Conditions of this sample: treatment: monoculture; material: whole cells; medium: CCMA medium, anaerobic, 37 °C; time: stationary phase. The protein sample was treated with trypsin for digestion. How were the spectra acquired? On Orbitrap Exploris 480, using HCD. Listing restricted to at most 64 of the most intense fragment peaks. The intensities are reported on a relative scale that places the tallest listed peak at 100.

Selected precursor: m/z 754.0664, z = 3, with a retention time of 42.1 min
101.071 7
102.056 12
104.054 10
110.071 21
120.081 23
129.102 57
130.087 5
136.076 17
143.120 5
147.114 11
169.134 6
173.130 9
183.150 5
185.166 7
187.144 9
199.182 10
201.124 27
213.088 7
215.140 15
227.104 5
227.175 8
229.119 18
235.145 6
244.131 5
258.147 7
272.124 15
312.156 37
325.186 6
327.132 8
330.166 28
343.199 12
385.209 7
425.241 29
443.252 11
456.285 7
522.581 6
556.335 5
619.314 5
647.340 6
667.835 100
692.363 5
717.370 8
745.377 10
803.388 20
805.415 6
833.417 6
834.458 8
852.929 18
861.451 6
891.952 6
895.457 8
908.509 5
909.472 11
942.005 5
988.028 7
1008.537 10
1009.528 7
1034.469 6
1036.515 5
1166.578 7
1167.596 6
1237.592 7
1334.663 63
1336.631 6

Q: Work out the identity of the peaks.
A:
147.11 y1
895.46 y8
1008.54 y9
619.31 y12(2+)
1334.66 y13
667.84 y13(2+)
717.37 y14(2+)
803.39 y16(2+)
852.93 y17(2+)
909.47 y18(2+)
229.12 b2
330.17 b3
443.25 b4
556.34 b5
129.10 y1-H2O
130.09 y1-NH3
312.16 b3-H2O
425.24 b4-H2O
908.51 b9-H2O
201.12 a2
187.14 internal-LT-CO
199.18 internal-II-CO
215.14 internal-LT
227.18 internal-II
272.12 internal-VN[+0.9840]G
327.13 internal-PGGD
385.21 internal-IVN[+0.9840]G
104.05 imm(M)
120.08 imm(F)

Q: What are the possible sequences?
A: DLTIIVN[+0.9840]GVPGGDLGMFMKGPK
ID confidence: very likely, 95%

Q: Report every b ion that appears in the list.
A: b2, b3, b4 and b5.

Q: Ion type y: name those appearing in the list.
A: y1, y8, y9, y12, y13, y14, y16, y17 and y18.